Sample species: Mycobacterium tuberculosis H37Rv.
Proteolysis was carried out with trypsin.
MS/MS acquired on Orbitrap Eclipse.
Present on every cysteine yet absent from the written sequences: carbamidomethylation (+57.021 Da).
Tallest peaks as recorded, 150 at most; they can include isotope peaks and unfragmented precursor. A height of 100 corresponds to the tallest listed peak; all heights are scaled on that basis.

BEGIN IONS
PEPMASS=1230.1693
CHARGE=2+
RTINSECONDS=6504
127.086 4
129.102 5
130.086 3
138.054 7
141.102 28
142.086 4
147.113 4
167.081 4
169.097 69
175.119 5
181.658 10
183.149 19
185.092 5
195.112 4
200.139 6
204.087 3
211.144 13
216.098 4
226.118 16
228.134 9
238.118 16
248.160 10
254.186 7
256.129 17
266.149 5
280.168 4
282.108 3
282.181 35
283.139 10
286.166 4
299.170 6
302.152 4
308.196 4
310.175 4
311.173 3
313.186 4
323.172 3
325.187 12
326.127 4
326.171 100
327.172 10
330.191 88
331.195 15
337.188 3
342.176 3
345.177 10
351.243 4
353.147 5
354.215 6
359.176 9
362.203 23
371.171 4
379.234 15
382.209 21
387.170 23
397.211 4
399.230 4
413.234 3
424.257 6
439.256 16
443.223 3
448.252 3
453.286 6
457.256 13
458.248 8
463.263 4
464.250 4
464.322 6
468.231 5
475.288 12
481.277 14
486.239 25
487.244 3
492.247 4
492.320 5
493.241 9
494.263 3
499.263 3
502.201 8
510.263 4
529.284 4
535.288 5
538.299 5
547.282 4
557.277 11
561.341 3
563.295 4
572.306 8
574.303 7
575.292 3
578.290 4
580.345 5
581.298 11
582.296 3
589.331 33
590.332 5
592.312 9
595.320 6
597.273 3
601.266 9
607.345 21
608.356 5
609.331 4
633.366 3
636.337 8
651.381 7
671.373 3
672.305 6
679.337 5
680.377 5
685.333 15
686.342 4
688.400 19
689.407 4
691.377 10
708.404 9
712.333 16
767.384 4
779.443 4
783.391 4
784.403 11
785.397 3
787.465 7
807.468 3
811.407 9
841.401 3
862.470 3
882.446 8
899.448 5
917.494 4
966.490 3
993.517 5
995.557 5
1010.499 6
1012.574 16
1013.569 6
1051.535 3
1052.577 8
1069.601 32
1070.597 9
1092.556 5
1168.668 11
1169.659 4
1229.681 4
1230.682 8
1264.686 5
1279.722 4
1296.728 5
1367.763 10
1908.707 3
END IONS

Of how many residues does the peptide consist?
24 residues.

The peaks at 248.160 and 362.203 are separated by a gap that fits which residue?
Gap: 114.043 | Match: asparagine (N) | Residue mass: 114.043

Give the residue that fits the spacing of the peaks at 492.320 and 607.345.
The spacing of 115.025 matches aspartate (D), whose residue mass is 115.027.

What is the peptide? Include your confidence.
PALPLDPSAMVAQVGPQVVNINTK
Certainty: firm, 99%

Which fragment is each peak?
* 326.17 = internal-PLD
* 169.10 = b(2)
* 282.18 = b(3)
* 589.33 = y(5)
* 1069.60 = y(10)
* 141.10 = a(2)
* 486.24 = internal-PSAMV
* 387.17 = internal-PSAM
* 362.20 = y(3)
* 382.21 = internal-QVGP
* 607.35 = b(6)
* 688.40 = y(6)
* 256.13 = internal-PSA
* 238.12 = internal-PSA-H2O
* 439.26 = internal-LPLD
* 1012.57 = y(9)
* 379.23 = b(4)
* 325.19 = internal-PQV
* 475.29 = y(4)
* 1168.67 = y(11)
* 581.30 = internal-PLDPSA
* 557.28 = internal-PSAMVA
* 283.14 = internal-GPQ
* 327.17 = internal-PLD 13C
* 248.16 = y(2)
* 345.18 = y(3)-NH3
* 1367.76 = y(13)
* 1070.60 = y(10) 13C
* 1052.58 = y(10)-NH3
* 572.31 = y(5)-NH3
* 787.47 = y(7)
* 651.38 = internal-PQVVNI
* 254.19 = a(3)
* 424.26 = internal-PQVV
* 299.17 = internal-VAQ
* 1013.57 = y(9) 13C
* 464.32 = a(5)
* 538.30 = internal-PQVVN
* 590.33 = y(5) 13C
* 492.32 = b(5)
* 129.10 = y(1)-H2O
* 995.56 = y(9)-NH3
* 1296.73 = y(12)
* 147.11 = y(1)
* 689.41 = y(6) 13C
* 302.15 = internal-AMV
* 313.19 = internal-VVN
* 671.37 = y(6)-NH3
* 130.09 = y(1)-NH3
* 443.22 = internal-NINT
* 582.30 = internal-PLDPSA 13C
* 342.18 = internal-NIN
* 862.47 = b(9)
* 487.24 = internal-PSAMV 13C

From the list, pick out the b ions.
b2, b3, b4, b5, b6 and b9.

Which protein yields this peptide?
Serine protease, putative (MT0133, L7N4F0), residues 46 to 69.

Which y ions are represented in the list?
y1, y2, y3, y4, y5, y6, y7, y9, y10, y11, y12 and y13.

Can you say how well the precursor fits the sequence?
The error is -0.5 ppm relative to the theoretical m/z of 1230.1700.